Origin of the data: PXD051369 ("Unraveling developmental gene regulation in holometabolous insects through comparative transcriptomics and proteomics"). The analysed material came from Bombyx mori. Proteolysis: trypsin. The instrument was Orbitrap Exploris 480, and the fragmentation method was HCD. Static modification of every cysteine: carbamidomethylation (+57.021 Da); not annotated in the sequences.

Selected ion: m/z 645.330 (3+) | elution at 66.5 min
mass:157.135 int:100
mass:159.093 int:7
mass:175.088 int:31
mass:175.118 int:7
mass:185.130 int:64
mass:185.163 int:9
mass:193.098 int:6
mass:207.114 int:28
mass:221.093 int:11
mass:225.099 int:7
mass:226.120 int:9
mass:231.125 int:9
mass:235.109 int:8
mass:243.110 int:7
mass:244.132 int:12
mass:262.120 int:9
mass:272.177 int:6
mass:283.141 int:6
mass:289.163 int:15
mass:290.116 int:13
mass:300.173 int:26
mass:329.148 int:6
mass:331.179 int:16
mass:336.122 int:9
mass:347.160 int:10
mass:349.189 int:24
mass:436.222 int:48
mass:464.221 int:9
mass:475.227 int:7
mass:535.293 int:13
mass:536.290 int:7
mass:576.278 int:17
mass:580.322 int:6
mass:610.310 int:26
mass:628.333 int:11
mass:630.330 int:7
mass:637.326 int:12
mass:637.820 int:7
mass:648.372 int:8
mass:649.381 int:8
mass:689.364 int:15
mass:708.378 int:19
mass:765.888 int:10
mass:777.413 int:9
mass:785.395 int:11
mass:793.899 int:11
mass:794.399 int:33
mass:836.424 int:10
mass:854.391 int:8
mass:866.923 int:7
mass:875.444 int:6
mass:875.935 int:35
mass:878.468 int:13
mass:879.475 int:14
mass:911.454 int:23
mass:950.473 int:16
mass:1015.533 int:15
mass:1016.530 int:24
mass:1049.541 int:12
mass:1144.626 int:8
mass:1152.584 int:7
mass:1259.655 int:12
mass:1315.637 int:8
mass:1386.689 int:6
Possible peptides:
#1 IAYGDGVDKHTELVSW(+15.99)K 0.75
#2 anything else 0.25
Assigned peaks:
m/z 157.135: a2
m/z 159.093: W immonium
m/z 185.130: b2
m/z 329.148: int. GDGV
m/z 331.179: y2-H2O
m/z 336.122: int. YGD
m/z 349.189: y2
m/z 436.222: y3
m/z 535.293: y4
m/z 648.372: y5
m/z 777.413: y6
m/z 793.899: y14^2+
m/z 866.923: y15-NH3^2+
m/z 878.468: y7
m/z 879.475: y7 isotope
m/z 1015.533: y8